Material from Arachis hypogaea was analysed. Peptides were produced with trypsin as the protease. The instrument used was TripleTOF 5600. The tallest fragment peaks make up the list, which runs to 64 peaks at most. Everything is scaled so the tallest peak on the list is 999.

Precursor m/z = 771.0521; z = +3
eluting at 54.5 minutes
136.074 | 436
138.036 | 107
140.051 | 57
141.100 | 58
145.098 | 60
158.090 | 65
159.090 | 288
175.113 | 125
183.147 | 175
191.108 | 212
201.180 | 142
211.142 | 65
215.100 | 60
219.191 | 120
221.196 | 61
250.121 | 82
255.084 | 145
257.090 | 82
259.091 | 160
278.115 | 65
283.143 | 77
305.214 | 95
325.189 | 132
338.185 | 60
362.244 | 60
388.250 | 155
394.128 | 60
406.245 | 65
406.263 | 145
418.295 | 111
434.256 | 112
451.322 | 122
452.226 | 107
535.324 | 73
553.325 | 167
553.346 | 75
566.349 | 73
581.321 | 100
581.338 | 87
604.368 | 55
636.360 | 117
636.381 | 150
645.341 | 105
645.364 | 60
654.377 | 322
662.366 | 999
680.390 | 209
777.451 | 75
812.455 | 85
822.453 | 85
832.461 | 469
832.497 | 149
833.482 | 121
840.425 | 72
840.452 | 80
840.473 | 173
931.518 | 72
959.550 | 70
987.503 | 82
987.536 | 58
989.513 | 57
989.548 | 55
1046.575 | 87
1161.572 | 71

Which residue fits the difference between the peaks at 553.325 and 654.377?
Peak-to-peak difference 101.052; matches threonine (T), residue mass 101.048.

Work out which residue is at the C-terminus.
That is arginine (R).

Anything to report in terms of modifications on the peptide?
Yes. What should be reported: an iTRAQ 8-plex tag on the N-terminus.

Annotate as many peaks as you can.
immonium Y = 136.074, y1-17 = 158.090, immonium W = 159.090, NY-28 internal = 250.121, NY internal = 278.115, tag ion = 305.214, PIN internal = 325.189, y2 = 338.185, YDD internal = 394.128, b1 = 406.263, y3 = 452.226, b2-18 = 535.324, b2 = 553.325, b3-18 = 636.360, y5-17 = 645.341, b3 = 654.377, y5 = 662.366, b4-18 = 822.453, y7 = 832.461, b4 = 840.452, y8 = 931.518, b5 = 987.536, y9 = 1046.575, y10 = 1161.572

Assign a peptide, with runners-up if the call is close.
(itraq8)-TFTWFYDDVGIPINYR (near certain, 99%)

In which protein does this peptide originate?
Catalase (Ahy_A08g037744, A0A445BRP0), residues 185 to 200.

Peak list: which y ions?
y2, y3, y5, y7, y8, y9 and y10.

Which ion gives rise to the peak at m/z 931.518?
Ion: y8. m/z: 931.518. Corresponds to the last 8 residues (VGIPINYR), charge 1+.

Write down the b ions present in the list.
b1, b2, b3, b4 and b5.